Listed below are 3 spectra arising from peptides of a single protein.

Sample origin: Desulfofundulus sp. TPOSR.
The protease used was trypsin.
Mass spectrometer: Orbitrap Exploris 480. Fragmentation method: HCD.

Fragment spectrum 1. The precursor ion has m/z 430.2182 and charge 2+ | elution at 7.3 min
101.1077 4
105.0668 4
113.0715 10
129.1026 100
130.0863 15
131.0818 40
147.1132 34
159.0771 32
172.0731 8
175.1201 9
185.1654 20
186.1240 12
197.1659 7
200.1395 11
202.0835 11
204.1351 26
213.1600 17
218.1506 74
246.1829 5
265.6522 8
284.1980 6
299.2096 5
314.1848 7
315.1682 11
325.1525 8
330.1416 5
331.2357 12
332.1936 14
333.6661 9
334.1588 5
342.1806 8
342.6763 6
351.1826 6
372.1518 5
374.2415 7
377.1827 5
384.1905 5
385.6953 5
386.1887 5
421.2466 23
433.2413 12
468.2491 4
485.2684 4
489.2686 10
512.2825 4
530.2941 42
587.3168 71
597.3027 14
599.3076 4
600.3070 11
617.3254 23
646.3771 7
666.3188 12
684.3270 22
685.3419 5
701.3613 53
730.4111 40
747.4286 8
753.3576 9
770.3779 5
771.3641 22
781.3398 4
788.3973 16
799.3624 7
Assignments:
K immonium	101.1077
y1-H2O	129.1026
y1-NH3	130.0863
a2	131.0818
y1	147.1132
b2	159.0771
NG internal	172.0731
y2-H2O	186.1240
SN internal	202.0835
y2	204.1351
y5 2+	265.6522
y3-H2O	314.1848
y3-NH3	315.1682
b4	330.1416
y3	332.1936
y7-H2O 2+	342.1806
y7 2+	351.1826
GPTQ internal	384.1905
y8-H2O 2+	385.6953
y8-NH3 2+	386.1887
y4	433.2413
y5-H2O	512.2825
y5	530.2941
y6	587.3168
y7-NH3	684.3270
y7	701.3613
y8-H2O	770.3779
y8-NH3	771.3641
y8	788.3973
Potential peptides: {"ASNGPTQGK": 0.99}

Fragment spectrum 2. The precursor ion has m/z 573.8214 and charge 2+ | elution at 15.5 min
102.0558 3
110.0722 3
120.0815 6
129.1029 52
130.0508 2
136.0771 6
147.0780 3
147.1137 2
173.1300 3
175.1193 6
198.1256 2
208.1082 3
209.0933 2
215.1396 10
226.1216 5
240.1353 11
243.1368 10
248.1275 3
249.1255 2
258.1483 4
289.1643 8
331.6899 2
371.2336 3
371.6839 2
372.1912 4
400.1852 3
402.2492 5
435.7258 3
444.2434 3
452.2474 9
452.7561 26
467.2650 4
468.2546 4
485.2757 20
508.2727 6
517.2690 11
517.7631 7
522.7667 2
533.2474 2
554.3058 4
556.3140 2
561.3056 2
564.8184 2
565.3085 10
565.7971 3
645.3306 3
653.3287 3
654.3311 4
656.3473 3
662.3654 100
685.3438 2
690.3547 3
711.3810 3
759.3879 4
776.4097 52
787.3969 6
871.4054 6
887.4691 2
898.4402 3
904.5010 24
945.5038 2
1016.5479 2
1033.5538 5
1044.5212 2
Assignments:
E immonium	102.0558
Y immonium	136.0771
y1	175.1193
a2	215.1396
EK-H2O internal	240.1353
b2	243.1368
EK internal	258.1483
y3	289.1643
y6 2+	331.6899
b3	371.2336
EKN internal	372.1912
y4	402.2492
y8-NH3 2+	444.2434
y8 2+	452.7561
b4-H2O	467.2650
b4-NH3	468.2546
b4	485.2757
y9-H2O 2+	508.2727
y9 2+	517.2690
parent-H2O 2+	564.8184
y5	565.3085
y6-NH3	645.3306
y6	662.3654
y7-NH3	759.3879
y7	776.4097
y8-NH3	887.4691
y8	904.5010
y9	1033.5538
Potential peptides: {"IEKNPYLGGR": 0.99}

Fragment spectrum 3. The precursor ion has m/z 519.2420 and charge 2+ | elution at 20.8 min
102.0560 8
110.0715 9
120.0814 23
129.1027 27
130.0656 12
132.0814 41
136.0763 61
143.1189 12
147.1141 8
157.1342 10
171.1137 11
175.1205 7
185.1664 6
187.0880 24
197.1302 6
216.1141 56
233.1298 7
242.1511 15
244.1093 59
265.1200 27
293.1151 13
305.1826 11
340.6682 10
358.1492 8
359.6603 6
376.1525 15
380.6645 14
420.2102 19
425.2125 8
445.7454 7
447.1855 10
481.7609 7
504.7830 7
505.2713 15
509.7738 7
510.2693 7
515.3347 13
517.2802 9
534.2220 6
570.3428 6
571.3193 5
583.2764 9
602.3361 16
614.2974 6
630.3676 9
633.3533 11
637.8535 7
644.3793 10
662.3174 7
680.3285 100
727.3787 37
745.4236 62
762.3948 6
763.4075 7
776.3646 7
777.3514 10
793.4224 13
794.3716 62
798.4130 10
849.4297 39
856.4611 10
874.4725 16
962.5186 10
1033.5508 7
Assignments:
y1-H2O	129.1027
Y immonium	136.0763
y1	147.1141
a2	216.1141
b2	244.1093
y3	305.1826
y6 2+	340.6682
b3	358.1492
PYD internal	376.1525
y4	420.2102
PYDAS internal	534.2220
y5	583.2764
y6-H2O	662.3174
y6	680.3285
y7-H2O	776.3646
y7-NH3	777.3514
y7	794.3716
Potential peptides: {"GWNPYDASK": 0.99}

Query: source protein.
Quinone-modifying oxidoreductase subunit QmoA (SAMN02745219_03059, A0A1M6L541, Desulfofundulus thermosubterraneus).

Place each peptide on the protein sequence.
IEKNPYLGGR (32-41), GWNPYDASK (188-196), ASNGPTQGK (219-227).

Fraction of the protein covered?
Residues covered: 28; residues in the protein: 413; coverage: 7%.